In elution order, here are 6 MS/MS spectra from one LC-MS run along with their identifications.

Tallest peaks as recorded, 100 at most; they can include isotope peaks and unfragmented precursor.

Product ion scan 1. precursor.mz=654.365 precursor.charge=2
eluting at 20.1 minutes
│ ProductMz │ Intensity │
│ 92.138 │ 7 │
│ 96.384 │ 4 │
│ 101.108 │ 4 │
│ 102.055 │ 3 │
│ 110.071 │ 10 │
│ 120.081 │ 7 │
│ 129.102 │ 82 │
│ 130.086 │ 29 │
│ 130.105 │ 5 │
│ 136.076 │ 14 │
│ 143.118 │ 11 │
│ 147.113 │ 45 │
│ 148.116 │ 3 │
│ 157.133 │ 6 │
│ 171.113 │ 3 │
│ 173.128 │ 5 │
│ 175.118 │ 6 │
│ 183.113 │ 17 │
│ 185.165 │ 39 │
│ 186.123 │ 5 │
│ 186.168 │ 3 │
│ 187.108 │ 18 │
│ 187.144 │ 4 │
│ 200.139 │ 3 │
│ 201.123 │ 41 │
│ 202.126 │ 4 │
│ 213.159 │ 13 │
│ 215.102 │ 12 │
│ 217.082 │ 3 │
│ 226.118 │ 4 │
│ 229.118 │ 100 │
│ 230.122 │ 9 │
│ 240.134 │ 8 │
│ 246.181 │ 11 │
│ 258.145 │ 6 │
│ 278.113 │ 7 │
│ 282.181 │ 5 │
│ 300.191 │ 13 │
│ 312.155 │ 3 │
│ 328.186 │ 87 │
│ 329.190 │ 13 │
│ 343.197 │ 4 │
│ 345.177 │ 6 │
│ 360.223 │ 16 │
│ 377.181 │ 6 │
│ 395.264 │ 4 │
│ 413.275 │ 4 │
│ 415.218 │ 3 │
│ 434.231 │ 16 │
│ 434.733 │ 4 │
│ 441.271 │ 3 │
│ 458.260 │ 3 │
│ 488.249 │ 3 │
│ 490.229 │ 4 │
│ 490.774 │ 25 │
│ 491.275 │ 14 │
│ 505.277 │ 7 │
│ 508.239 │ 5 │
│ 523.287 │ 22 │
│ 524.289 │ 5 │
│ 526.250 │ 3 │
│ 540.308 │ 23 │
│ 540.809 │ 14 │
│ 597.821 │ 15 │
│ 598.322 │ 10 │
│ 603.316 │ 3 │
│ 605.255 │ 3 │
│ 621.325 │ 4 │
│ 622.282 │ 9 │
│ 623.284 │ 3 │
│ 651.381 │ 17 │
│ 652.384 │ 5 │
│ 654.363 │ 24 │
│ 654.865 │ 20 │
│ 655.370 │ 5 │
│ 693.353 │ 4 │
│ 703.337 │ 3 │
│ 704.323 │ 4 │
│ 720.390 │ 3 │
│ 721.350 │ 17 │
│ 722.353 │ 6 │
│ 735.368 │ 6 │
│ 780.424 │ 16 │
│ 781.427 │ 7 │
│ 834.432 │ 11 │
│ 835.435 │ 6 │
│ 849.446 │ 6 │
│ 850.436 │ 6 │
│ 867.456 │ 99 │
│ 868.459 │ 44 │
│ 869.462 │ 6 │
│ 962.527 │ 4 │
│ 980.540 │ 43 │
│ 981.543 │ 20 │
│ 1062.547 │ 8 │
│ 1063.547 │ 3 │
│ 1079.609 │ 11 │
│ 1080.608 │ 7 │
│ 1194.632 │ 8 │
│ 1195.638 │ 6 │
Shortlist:
1. LDVISEKYNVK, 99%
Formula: C59H98N14O19
Monoisotopic mass: 1306.7133 Da
Cleavages seen: 10 of 10
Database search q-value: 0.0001
Fragment matches:
ion	m/z
imm(K)	101.108
imm(E)	102.055
y1-H2O	129.102
y1-NH3	130.086
y1-H2O M+1	130.105
imm(Y)	136.076
y1	147.113
y1 M+1	148.116
int(VI-CO)	185.165
int(VI-CO) M+1	186.168
int(DV-CO)	187.108
a2	201.123
a2 M+1	202.126
int(VI)	213.159
int(DV)	215.102
int(SE)	217.082
b2	229.118
b2 M+1	230.122
int(EK-H2O)	240.134
y2	246.181
int(EK)	258.145
int(YN)	278.113
a3	300.191
b3	328.186
b3 M+1	329.190
y3-NH3	343.197
int(SEK)	345.177
y3	360.223
int(YNV)	377.181
a4	413.275
int(DVIS)	415.218
y7++	434.231
y7++ M+1	434.733
b4	441.271
int(ISEK)	458.260
y8++	490.774
y8++ M+1	491.275
y4-H2O	505.277
int(SEKY)	508.239
y4	523.287
y4 M+1	524.289
y9++	540.308
y9++ M+1	540.809
y10++	597.821
y10++ M+1	598.322
y5	651.381
y5 M+1	652.384
prec++	654.363
prec++ M+1	654.865
prec++ M+2	655.370
y6	780.424
y6 M+1	781.427
y7-H2O	849.446
y7-NH3	850.436
y7	867.456
y7 M+1	868.459
y7 M+2	869.462
y8-H2O	962.527
y8	980.540
y8 M+1	981.543
b9	1062.547
b9 M+1	1063.547
y9	1079.609
y9 M+1	1080.608
y10	1194.632
y10 M+1	1195.638

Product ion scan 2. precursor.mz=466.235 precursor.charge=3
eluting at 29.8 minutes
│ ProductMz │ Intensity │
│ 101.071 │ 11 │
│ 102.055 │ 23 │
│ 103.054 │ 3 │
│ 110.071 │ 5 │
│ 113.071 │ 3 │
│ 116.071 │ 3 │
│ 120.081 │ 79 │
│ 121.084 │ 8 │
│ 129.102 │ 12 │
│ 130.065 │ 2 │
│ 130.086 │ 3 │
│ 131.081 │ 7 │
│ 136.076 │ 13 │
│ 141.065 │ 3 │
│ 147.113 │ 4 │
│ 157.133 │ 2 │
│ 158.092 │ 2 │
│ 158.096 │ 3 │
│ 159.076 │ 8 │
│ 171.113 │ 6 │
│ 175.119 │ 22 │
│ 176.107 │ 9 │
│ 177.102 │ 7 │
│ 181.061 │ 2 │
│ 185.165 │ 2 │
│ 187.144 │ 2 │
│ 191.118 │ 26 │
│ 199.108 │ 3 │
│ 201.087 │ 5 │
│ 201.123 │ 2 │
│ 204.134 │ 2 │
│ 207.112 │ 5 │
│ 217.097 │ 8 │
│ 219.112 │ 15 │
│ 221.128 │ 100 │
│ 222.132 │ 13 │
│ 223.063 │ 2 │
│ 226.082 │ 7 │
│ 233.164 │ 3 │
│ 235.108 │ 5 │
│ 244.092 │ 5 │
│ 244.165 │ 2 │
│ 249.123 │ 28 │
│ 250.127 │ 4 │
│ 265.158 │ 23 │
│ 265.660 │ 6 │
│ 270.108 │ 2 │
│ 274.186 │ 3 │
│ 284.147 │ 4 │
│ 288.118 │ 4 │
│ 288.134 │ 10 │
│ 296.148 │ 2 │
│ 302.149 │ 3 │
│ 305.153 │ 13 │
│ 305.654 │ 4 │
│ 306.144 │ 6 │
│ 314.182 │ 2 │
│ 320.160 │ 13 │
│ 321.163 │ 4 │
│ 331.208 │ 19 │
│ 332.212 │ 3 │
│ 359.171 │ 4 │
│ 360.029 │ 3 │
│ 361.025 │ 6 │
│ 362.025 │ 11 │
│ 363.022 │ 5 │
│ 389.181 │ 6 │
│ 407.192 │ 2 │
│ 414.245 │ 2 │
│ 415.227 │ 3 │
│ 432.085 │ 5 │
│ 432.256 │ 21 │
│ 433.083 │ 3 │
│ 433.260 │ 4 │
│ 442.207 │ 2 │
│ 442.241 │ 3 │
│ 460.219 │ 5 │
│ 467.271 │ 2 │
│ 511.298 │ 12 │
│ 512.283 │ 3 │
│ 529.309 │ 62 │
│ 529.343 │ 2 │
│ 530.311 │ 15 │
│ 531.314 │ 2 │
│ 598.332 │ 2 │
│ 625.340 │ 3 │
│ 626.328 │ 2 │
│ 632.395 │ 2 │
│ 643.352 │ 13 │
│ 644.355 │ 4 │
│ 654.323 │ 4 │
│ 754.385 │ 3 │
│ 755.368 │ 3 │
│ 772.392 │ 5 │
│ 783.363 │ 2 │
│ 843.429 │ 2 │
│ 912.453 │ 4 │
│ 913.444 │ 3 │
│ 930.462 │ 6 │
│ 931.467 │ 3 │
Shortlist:
1. TFAFSAENPTGVR, 99%
Formula: C62H93N17O20
Monoisotopic mass: 1395.6783 Da
Cleavages seen: 11 of 12
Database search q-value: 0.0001
Fragment matches:
ion	m/z
imm(E)	102.055
imm(F)	120.081
imm(F) M+1	121.084
int(SA-CO)	131.081
int(SA-H2O)	141.065
y1-NH3	158.092
int(SA)	159.076
int(PT-CO)	171.113
y1	175.119
int(FA-CO)	191.118
int(PT)	199.108
int(AE)	201.087
int(FS-CO)	207.112
int(FS-H2O)	217.097
int(FA)	219.112
a2	221.128
a2 M+1	222.132
int(EN-H2O)	226.082
int(FS)	235.108
int(EN)	244.092
b2	249.123
b2 M+1	250.127
y5++	265.158
y5++ M+1	265.660
int(SAE-H2O)	270.108
y2	274.186
int(SAE)	288.118
int(AFS-H2O)	288.134
b3-H2O	302.149
int(AFS)	306.144
y3-NH3	314.182
b3	320.160
b3 M+1	321.163
y3	331.208
y3 M+1	332.212
y4-H2O	414.245
y4-NH3	415.227
y4	432.256
y4 M+1	433.260
y5-H2O	511.298
y5-NH3	512.283
y5	529.309
y5 M+1	530.311
y5 M+2	531.314
y6-H2O	625.340
y6-NH3	626.328
y6	643.352
y6 M+1	644.355
y7-H2O	754.385
y7-NH3	755.368
y7	772.392
y8	843.429
y9-H2O	912.453
y9-NH3	913.444
y9	930.462
y9 M+1	931.467

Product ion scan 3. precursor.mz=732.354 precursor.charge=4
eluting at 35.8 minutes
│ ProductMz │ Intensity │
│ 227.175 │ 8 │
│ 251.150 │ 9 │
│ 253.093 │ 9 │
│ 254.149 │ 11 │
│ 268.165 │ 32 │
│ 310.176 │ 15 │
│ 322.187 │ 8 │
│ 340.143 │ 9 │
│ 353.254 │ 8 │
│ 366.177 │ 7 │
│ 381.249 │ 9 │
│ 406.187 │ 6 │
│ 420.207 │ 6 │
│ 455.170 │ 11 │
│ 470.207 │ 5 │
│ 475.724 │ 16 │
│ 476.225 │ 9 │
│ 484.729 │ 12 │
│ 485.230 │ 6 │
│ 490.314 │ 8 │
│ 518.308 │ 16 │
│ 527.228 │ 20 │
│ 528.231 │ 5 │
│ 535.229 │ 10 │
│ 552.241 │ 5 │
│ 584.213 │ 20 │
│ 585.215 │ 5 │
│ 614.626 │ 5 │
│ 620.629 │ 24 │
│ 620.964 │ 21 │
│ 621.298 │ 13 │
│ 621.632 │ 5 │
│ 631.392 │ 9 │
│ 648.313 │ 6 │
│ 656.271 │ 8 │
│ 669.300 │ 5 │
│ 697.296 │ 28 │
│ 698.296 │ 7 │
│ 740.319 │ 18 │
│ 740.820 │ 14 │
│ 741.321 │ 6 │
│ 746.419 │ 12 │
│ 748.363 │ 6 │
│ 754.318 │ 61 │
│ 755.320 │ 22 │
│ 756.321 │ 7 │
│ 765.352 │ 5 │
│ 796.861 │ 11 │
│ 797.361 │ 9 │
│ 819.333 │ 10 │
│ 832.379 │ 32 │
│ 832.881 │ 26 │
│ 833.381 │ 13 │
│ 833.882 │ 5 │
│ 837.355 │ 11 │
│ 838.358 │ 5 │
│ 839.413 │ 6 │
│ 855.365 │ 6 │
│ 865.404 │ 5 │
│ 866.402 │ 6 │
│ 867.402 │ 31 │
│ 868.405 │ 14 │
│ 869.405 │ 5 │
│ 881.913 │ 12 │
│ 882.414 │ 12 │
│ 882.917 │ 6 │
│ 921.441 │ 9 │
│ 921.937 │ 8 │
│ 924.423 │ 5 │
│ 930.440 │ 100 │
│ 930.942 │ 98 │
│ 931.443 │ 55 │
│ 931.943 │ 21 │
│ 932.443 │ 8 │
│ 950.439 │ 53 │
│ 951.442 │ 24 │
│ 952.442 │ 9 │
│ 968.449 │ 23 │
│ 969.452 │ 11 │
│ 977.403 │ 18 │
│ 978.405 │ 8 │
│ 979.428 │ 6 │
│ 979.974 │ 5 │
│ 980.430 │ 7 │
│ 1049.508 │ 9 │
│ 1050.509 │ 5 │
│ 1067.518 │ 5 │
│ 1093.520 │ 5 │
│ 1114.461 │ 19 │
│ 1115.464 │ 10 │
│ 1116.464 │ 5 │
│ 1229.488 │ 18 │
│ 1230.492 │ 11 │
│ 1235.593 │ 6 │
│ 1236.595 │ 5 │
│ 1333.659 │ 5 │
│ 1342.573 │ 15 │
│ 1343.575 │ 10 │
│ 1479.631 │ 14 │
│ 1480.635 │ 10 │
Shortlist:
1. AMHDELGITVPVALHLDHGTYEGC(+57.02)YK, 99%
Formula: C129H196N34O40S2
Monoisotopic mass: 2925.3789 Da
Cleavages seen: 21 of 25
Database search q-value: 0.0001
Fragment matches:
ion	m/z
int(LH)	251.150
int(HD)	253.093
int(PVA)	268.165
y2	310.176
int(ALH)	322.187
b3	340.143
int(HLD)	366.177
int(PVAL)	381.249
b4	455.170
y3	470.207
b9-H2O++	475.724
b9-H2O++ M+1	476.225
b9++	484.729
b9++ M+1	485.230
int(PVALH)	518.308
y4	527.228
y4 M+1	528.231
b5	584.213
b5 M+1	585.215
y16+++	620.629
y16+++ M+1	620.964
y16+++ M+2	621.298
y16+++ M+3	621.632
int(PVALHL)	631.392
y5	656.271
a6	669.300
b6	697.296
b6 M+1	698.296
y12++	740.319
y12++ M+1	740.820
y12++ M+2	741.321
b7	754.318
b7 M+1	755.320
b7 M+2	756.321
y13++	796.861
y13++ M+1	797.361
y6	819.333
y14++	832.379
y14++ M+1	832.881
y14++ M+2	833.381
y14++ M+3	833.882
a8	839.413
b8	867.402
b8 M+1	868.405
b8 M+2	869.405
y15++	881.913
y15++ M+1	882.414
y15++ M+2	882.917
y16-H2O++	921.441
y16-H2O++ M+1	921.937
y16++	930.440
y16++ M+1	930.942
y16++ M+2	931.443
y16++ M+3	931.943
b9-H2O	950.439
b9-H2O M+1	951.442
b9-H2O M+2	952.442
b9	968.449
b9 M+1	969.452
y8	977.403
y8 M+1	978.405
y17++	979.974
b10-H2O	1049.508
b10-H2O M+1	1050.509
b10	1067.518
y9	1114.461
y9 M+1	1115.464
y9 M+2	1116.464
y10	1229.488
y10 M+1	1230.492
y11	1342.573
y11 M+1	1343.575
y12	1479.631
y12 M+1	1480.635

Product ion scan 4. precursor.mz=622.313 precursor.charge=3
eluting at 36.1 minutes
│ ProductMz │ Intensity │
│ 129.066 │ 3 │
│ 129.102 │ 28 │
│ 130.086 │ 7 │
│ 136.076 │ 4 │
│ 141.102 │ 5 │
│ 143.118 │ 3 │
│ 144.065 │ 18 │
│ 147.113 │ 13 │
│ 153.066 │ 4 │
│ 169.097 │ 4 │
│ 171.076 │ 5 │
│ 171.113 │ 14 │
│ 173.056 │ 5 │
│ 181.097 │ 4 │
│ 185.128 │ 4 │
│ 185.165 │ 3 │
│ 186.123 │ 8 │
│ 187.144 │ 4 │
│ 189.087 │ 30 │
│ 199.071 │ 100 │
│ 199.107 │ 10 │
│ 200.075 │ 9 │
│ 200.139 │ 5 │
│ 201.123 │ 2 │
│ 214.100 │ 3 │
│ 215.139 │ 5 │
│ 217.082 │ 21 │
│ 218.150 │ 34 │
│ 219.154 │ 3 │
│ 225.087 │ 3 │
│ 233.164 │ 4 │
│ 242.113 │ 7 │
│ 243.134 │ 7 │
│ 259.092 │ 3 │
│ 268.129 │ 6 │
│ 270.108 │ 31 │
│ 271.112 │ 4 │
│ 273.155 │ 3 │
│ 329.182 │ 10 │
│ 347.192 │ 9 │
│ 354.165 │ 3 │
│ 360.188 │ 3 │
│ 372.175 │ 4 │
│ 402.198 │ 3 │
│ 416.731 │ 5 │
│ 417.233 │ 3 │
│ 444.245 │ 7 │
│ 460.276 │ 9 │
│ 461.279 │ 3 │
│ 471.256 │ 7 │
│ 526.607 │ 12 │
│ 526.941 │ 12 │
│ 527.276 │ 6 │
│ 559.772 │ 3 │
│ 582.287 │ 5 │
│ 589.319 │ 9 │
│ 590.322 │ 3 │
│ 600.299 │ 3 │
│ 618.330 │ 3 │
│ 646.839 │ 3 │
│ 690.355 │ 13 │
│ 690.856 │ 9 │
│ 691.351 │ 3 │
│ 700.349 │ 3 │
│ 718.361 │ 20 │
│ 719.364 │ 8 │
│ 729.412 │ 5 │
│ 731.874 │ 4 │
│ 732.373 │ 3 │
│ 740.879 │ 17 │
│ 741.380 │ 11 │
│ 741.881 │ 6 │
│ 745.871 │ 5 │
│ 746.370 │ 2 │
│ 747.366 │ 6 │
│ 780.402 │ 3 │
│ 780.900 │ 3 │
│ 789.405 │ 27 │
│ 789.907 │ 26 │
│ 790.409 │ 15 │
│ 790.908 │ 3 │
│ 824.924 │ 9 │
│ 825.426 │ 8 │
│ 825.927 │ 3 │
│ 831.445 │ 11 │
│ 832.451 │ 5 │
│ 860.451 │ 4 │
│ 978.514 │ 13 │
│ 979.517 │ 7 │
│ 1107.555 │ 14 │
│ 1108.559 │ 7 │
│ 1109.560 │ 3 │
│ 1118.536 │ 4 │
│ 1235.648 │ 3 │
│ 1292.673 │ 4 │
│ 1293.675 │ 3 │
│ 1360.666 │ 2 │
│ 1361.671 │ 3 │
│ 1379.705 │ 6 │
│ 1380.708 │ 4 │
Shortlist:
1. DTAPTSGKEFIEELEAK, 99%
Formula: C81H129N19O31
Monoisotopic mass: 1863.9102 Da
Cleavages seen: 15 of 16
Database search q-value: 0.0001
Fragment matches:
ion	m/z
y1-H2O	129.102
y1-NH3	130.086
int(AP-CO)	141.102
y1	147.113
int(AP)	169.097
int(PT-CO)	171.113
int(PT-H2O)	181.097
int(GK)	186.123
a2	189.087
b2-H2O	199.071
int(PT)	199.107
b2-H2O M+1	200.075
y2-H2O	200.139
y2-NH3	201.123
int(IE-CO)	215.139
b2	217.082
y2	218.150
y2 M+1	219.154
int(IE)	243.134
int(EE)	259.092
b3-H2O	270.108
b3-H2O M+1	271.112
int(SGK)	273.155
y3-H2O	329.182
y3	347.192
int(IEE-H2O)	354.165
int(IEE)	372.175
int(SGKE)	402.198
y4	460.276
y4 M+1	461.279
int(PTSGK)	471.256
y14+++	526.607
y14+++ M+1	526.941
y14+++ M+2	527.276
y5	589.319
y5 M+1	590.322
int(PTSGKE)	600.299
y10++	618.330
y11++	646.839
y12++	690.355
y12++ M+1	690.856
y6-H2O	700.349
y6	718.361
y6 M+1	719.364
y13-H2O++	731.874
y13-H2O++ M+1	732.373
y13++	740.879
y13++ M+1	741.380
y13++ M+2	741.881
y14-H2O++	780.402
y14-NH3++	780.900
y14++	789.405
y14++ M+1	789.907
y14++ M+2	790.409
y14++ M+3	790.908
y15++	824.924
y15++ M+1	825.426
y15++ M+2	825.927
y7	831.445
y7 M+1	832.451
y8	978.514
y8 M+1	979.517
y9	1107.555
y9 M+1	1108.559
y9 M+2	1109.560
y10	1235.648
y11	1292.673
y11 M+1	1293.675
y12	1379.705
y12 M+1	1380.708

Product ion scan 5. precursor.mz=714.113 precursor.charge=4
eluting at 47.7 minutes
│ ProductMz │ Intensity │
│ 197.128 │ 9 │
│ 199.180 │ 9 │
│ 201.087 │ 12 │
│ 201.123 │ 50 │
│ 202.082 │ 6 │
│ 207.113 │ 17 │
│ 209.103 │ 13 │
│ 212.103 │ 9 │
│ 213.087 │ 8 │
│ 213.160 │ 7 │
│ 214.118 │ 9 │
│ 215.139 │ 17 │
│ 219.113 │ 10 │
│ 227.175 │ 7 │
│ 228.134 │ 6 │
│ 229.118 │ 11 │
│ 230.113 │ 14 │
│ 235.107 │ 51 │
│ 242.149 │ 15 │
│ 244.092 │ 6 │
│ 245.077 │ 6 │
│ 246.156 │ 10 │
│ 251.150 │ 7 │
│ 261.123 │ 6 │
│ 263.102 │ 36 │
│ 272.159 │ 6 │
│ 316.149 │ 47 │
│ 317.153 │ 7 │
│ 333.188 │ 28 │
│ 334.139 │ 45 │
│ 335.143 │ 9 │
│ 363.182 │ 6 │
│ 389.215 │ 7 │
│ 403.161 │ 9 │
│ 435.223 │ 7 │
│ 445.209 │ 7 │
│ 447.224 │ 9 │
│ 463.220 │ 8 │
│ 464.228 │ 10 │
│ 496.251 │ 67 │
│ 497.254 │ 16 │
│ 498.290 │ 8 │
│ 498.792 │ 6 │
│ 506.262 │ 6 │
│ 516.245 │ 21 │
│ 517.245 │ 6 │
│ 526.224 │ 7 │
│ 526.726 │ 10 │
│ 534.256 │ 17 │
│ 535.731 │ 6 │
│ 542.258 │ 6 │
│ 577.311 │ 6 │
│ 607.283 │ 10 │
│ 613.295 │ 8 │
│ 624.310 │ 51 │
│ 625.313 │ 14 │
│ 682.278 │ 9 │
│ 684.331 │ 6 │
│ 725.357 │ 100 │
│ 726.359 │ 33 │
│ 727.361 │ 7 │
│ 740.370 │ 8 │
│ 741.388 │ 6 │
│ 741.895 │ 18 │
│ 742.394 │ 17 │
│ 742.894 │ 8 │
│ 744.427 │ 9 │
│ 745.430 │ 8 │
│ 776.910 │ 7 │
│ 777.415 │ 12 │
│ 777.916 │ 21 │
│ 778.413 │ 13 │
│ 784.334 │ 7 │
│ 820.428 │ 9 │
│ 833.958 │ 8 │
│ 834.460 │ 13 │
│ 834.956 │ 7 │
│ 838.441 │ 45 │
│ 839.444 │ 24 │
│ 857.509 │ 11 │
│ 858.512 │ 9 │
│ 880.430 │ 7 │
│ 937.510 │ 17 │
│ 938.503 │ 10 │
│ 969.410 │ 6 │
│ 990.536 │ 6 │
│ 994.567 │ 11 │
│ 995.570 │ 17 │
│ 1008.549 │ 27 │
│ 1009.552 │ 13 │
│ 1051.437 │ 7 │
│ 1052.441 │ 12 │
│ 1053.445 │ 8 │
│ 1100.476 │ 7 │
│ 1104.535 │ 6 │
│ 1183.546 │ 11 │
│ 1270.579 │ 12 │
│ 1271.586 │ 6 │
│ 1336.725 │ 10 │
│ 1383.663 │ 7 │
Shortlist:
1. SIDFALSNMSNSHIQTVAVLTQYSAR, 99%
Formula: C123H197N35O41S
Monoisotopic mass: 2852.4127 Da
Cleavages seen: 13 of 25
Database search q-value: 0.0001
Fragment matches:
ion	m/z
int(LT-H2O)	197.128
b2	201.123
int(SN)	202.082
int(QT-H2O)	212.103
int(VL)	213.160
int(LT)	215.139
int(FA)	219.113
int(ID)	229.118
int(QT)	230.113
int(DF-CO)	235.107
int(IQ)	242.149
y2	246.156
int(HI)	251.150
int(DF)	263.102
int(ALS)	272.159
b3	316.149
b3 M+1	317.153
y3	333.188
int(DFA)	334.139
int(DFA) M+1	335.143
y6++	363.182
a4	435.223
b4-H2O	445.209
int(IDFA)	447.224
b4	463.220
y4	496.251
y4 M+1	497.254
a5	506.262
b5-H2O	516.245
b5-H2O M+1	517.245
b5	534.256
y5-NH3	607.283
y5	624.310
y5 M+1	625.313
y6	725.357
y6 M+1	726.359
y6 M+2	727.361
y7-H2O	820.428
y7	838.441
y7 M+1	839.444
y8	937.510
y9-H2O	990.536
y9	1008.549
y9 M+1	1009.552
y12	1336.725
Likely co-fragmented peptide: AHTDQETGQTIIAGMGELHLEIIVDR, 4+, precursor 712.62. Ions: b2 209.103, y3 389.215, b6 682.278, y6 744.427, y7 857.509, y8 994.567

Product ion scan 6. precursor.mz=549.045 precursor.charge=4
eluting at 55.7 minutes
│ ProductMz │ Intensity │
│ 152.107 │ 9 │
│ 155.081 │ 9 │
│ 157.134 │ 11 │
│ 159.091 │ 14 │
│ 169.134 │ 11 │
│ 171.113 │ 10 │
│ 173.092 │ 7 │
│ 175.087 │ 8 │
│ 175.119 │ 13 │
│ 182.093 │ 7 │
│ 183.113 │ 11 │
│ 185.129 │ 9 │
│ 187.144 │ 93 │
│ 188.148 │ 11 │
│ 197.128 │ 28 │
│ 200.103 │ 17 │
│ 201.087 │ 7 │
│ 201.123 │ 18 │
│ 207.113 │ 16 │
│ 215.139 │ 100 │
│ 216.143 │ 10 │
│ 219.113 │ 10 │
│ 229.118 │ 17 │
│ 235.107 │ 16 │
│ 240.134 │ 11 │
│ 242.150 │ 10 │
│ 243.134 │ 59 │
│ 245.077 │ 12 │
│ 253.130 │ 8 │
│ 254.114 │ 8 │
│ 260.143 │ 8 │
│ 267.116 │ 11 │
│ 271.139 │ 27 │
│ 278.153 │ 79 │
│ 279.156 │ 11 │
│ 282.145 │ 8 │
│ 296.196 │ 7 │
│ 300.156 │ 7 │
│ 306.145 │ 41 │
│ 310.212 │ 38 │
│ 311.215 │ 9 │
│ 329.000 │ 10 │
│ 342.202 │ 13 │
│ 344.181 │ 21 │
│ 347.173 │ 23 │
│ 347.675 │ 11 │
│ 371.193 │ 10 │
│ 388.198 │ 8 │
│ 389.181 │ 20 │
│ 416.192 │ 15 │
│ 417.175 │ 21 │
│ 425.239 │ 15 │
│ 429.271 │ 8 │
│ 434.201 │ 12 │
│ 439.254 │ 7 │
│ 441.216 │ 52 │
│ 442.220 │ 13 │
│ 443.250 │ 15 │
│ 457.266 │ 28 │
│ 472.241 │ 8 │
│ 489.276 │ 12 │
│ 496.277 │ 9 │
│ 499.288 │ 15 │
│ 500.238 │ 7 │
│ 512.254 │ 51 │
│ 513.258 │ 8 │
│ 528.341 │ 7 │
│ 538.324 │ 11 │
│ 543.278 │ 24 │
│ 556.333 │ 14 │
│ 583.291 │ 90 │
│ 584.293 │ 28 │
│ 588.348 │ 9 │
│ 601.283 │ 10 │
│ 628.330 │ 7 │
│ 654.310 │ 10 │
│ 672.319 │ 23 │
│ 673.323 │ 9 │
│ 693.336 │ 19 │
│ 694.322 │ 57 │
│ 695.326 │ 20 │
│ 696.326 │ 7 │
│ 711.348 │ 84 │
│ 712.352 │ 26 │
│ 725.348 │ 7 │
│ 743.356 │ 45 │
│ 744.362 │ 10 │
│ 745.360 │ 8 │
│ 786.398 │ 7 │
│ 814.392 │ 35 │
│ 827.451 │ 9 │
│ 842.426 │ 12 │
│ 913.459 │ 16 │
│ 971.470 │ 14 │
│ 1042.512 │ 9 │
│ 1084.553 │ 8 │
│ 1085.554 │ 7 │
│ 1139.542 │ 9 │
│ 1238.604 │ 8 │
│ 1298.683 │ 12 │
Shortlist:
1. LTIEVAAEKVEDAIQAAYMK, 99%
Formula: C97H161N23O32S
Monoisotopic mass: 2192.1399 Da
Cleavages seen: 12 of 19
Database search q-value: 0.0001
Fragment matches:
ion	m/z
int(AI-CO)	157.134
int(VA)	171.113
int(AE-CO)	173.092
int(AI)	185.129
a2	187.144
a2 M+1	188.148
b2-H2O	197.128
int(QA)	200.103
int(AE)	201.087
int(EV-CO)	201.123
int(AY-CO)	207.113
b2	215.139
b2 M+1	216.143
int(EV)	229.118
int(AY)	235.107
int(IQ)	242.150
int(IE)	243.134
int(ED)	245.077
y2-H2O	260.143
int(QAA)	271.139
y2	278.153
y2 M+1	279.156
int(EVA-H2O)	282.145
int(EVA)	300.156
int(AAY)	306.145
b3-H2O	310.212
b3-H2O M+1	311.215
int(IEV)	342.202
int(TIE)	344.181
int(EVAA)	371.193
a4	429.271
int(QAAY)	434.201
b4-H2O	439.254
y3	441.216
y3 M+1	442.220
int(TIEV)	443.250
b4	457.266
int(KVED)	472.241
y4	512.254
y4 M+1	513.258
a5	528.341
b5-H2O	538.324
b5	556.333
y5	583.291
y5 M+1	584.293
y6-NH3	694.322
y6-NH3 M+1	695.326
y6-NH3 M+2	696.326
y6	711.348
y6 M+1	712.352
b8	827.451
y10	1139.542
y11	1238.604
b12	1298.683

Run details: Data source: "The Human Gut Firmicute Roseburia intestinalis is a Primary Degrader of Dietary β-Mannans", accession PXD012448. The sample was obtained from Roseburia intestinalis L1-82. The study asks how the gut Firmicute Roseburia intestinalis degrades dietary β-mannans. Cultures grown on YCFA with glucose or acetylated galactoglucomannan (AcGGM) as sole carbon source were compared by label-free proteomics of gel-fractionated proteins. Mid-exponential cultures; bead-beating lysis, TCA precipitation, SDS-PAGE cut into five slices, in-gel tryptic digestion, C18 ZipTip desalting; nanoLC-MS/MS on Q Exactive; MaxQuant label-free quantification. Enzyme used for proteolysis: trypsin. Spectra were acquired by HCD fragmentation; the instrument was Q Exactive.